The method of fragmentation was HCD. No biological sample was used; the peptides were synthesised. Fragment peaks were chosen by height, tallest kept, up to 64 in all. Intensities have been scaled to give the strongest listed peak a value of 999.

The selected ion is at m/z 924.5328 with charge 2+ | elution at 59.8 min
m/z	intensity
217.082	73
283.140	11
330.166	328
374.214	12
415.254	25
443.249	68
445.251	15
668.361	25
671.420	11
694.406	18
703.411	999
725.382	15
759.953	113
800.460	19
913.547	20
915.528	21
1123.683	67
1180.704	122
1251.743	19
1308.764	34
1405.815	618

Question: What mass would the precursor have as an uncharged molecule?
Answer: 1847.051 Da, the result of (m/z minus 1.00728) times 2.

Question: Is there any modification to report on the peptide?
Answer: No, none.

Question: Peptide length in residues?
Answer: Length: 19 residues.

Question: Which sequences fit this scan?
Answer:
1. SELLPGAGPILELLAAAGR	near certain

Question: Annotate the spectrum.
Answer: 703.411 [y15^2]; 1405.815 [y15]; 330.166 [b3]; 1180.704 [y12]; 759.953 [y16^2]; 217.082 [b2]; 443.249 [b4]; 1123.683 [y11]; 1308.764 [y14]; 415.254 [a4]; 668.361 [b7]; 915.528 [prec-H2O^2]; 913.547 [y9]; 800.460 [y8]; 1251.743 [y13]; 694.406 [y15-H2O^2]; 445.251 [y5]; 725.382 [b8]; 374.214 [y4]; 283.140 [int PGAG]; 671.420 [y7]

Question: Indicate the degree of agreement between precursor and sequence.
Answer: m/z calculated: 924.5331. Resulting error: -0.3 ppm.

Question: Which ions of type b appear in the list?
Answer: b2, b3, b4, b7 and b8.

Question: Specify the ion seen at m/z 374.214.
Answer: Ion: y4. m/z: 374.214. Corresponds to the last 4 residues (AAGR), charge 1+.